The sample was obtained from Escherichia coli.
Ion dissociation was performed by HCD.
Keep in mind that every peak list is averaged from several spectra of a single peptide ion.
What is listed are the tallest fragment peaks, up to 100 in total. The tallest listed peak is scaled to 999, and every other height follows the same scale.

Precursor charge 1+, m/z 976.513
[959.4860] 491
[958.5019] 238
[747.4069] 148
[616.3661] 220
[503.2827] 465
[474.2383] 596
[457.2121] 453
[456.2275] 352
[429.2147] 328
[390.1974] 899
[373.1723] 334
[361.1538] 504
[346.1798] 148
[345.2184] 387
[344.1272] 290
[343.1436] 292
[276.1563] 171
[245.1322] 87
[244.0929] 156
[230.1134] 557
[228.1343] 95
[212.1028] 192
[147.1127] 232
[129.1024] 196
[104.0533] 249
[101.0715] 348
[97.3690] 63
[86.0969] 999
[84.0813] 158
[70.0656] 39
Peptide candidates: {"QTMLINEK": "99%"}
Modifications: none; Elemental formula: C41H73N11O14S; Bond coverage: 6 of 7; Protein's organism: Escherichia coli
Peak labels: 147.11 -> y1; 276.16 -> y2; 390.20 -> y3; 503.28 -> y4; 616.37 -> y5; 747.41 -> y6; 230.11 -> b2; 361.15 -> b3; 474.24 -> b4; 129.10 -> y1-H2O; 456.23 -> b4-H2O; 457.21 -> b4-NH3; 101.07 -> a1; 958.50 -> precursor-H2O; 959.49 -> precursor-NH3; 228.13 -> internal IN; 244.09 -> internal NE; 245.13 -> internal ML; 346.18 -> internal TML; 84.08 -> imm(K-NH3); 86.10 -> imm(L/I); 104.05 -> imm(M)